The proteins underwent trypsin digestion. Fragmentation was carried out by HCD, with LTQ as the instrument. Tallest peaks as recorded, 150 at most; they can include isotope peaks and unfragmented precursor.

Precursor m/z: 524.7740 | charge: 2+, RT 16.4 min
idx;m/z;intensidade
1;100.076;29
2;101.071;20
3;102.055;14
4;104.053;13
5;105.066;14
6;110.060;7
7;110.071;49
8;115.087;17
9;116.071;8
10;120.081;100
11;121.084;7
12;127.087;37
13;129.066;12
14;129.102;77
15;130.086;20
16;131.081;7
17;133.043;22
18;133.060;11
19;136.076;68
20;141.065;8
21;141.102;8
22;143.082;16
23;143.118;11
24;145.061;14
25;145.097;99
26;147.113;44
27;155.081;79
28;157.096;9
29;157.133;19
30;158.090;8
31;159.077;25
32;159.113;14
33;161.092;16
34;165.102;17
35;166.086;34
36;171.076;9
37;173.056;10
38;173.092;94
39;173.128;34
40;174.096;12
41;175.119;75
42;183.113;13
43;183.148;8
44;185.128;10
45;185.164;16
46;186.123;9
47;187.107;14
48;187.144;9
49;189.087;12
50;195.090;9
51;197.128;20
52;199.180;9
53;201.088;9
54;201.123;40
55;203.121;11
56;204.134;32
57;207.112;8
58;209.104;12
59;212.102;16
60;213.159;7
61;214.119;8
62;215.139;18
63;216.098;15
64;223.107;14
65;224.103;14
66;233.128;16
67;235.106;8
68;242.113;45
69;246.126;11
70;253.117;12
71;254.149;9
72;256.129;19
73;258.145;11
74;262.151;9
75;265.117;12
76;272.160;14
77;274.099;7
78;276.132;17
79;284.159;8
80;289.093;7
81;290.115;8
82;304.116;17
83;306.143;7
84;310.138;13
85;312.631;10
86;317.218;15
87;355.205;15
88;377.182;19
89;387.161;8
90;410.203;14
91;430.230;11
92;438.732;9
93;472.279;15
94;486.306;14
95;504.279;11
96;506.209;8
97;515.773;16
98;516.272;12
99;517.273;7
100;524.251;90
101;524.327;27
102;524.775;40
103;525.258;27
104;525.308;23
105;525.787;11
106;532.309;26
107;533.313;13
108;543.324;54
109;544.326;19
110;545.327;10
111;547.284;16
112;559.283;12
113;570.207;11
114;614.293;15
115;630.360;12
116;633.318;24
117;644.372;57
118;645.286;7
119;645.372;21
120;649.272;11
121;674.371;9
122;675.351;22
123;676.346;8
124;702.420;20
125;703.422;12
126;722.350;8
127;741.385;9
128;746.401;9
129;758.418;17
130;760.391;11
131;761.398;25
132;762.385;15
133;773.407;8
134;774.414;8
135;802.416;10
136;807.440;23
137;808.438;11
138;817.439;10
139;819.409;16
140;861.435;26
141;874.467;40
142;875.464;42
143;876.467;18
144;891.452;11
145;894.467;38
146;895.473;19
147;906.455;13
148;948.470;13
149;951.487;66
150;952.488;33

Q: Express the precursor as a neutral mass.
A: The value is 1047.533 Da, the product of (m/z − 1.00728) and 2.

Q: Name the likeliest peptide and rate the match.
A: PGSYTGPTIR
Est. probability: 99%

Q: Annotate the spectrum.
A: a2 (127.087), imm Y (136.076), b2 (155.081), y1-17 (158.090), y1 (175.119), a3 (214.119), b3-18 (224.103), b3 (242.113), internal TGP (256.129), y8-18(2+) (438.732), y4 (486.306), precursor-18(2+) (515.773), precursor-18(2+) iso1 (516.272), precursor(2+) (524.775), y5 (543.324), y5 iso1 (544.326), y5 iso2 (545.327), y6 (644.372), y6 iso1 (645.372), y7 (807.440), y7 iso1 (808.438), y8 (894.467), y8 iso1 (895.473), y9 (951.487), y9 iso1 (952.488)